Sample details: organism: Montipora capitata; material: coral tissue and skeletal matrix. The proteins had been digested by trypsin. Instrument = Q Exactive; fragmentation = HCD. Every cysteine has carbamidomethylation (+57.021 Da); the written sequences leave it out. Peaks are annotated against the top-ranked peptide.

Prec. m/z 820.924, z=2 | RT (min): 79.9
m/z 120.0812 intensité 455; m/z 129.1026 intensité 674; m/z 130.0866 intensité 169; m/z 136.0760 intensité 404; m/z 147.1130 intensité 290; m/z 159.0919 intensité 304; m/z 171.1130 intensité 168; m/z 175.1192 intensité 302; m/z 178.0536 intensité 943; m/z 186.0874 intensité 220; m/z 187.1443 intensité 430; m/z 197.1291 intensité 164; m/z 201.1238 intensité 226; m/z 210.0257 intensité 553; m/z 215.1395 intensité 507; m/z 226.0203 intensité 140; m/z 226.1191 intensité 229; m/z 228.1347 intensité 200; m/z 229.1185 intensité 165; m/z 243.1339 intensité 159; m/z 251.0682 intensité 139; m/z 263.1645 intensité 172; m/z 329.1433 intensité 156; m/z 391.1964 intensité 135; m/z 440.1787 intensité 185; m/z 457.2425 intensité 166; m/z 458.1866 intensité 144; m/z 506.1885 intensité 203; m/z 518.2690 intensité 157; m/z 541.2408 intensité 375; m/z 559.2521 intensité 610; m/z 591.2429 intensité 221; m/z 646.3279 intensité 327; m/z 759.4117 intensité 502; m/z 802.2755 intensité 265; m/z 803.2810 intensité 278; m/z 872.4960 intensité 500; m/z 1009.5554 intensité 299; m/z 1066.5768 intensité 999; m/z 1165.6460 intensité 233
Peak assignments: 175.1192 -> y1 | 329.1433 -> b4-H2O | 458.1866 -> b5-H2O | 518.2690 -> y5 | 646.3279 -> y6 | 759.4117 -> y7 | 872.4960 -> y8 | 1009.5554 -> y9 | 1066.5768 -> y10 | 1165.6460 -> y11
Suggested sequence: TGSTEVGHLIQQASGR, probability 0.99
Modified residues: none
Molecular formula: C67H113N23O25
Share of listed intensity explained: 28%
Bonds covered: 8 of 15
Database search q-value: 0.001
Neutral mass: 1639.833 Da
Specificity: one end was not made by the enzyme
Order not shown by the fragments: T1-E5, Q12-G15